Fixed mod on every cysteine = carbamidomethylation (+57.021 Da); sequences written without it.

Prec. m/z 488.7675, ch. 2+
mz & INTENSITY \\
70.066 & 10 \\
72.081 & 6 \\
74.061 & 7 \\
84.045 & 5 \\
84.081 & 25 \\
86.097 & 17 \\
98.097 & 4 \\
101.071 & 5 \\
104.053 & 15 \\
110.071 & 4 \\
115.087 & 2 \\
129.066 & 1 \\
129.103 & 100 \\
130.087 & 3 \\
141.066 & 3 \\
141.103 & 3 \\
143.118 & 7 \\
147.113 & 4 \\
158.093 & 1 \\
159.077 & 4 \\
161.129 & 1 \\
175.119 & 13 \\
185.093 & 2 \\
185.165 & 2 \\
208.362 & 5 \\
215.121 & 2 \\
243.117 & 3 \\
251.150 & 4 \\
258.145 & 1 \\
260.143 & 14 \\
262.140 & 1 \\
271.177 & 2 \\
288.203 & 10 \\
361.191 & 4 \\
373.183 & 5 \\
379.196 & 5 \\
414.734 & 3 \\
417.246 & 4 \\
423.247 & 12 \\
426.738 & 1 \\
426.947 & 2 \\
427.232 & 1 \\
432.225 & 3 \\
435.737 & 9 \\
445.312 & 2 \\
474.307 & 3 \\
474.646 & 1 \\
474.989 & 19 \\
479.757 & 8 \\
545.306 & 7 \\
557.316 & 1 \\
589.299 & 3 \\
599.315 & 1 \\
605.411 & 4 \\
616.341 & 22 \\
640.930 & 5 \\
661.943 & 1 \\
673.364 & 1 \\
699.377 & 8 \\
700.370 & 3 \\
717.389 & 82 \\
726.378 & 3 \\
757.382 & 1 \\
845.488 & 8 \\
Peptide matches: {"MKTAQELR": "99%"}
Mods: none
Chemical formula: C40H73N13O13S
Theoretical neutral mass: 975.5172 Da
Share of listed intensity explained: 53%
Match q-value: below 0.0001
Observed mass: 975.520 Da
Order not shown by the fragments: none
Interpreted peaks: 717.389 [y6], 84.081 [Imm-K-NH3], 616.341 [y5], 86.097 [Imm-L/I], 104.053 [Imm-M], 260.143 [b2], 175.119 [y1], 423.247 [y7++], 288.203 [y2], 699.377 [y6-H2O], 479.757 [precursor-H2O++], 845.488 [y7], 74.061 [Imm-T], 545.306 [y4], 101.071 [Imm-Q], 84.045 [Imm-E-H2O], 361.191 [b3], 417.246 [y3], 432.225 [b4], 243.117 [b2-NH3], 414.734 [y7-NH3++], 271.177 [y2-NH3], 158.093 [y1-NH3], 599.315 [y5-NH3]

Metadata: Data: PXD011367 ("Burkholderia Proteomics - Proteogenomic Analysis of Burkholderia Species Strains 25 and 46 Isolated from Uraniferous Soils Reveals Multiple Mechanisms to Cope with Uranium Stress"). The sample was prepared from Burkholderia sp. H5.7(2011). Sample conditions: strain: SRS-46; genome: SAMN08567954; material: cells; treatment: untreated (no uranium); dose: 0 µM uranium; time: 1 day; medium: 4 M medium with 0.04% yeast extract. The enzyme used for digestion was trypsin. Tandem mass spectra were obtained on Q Exactive.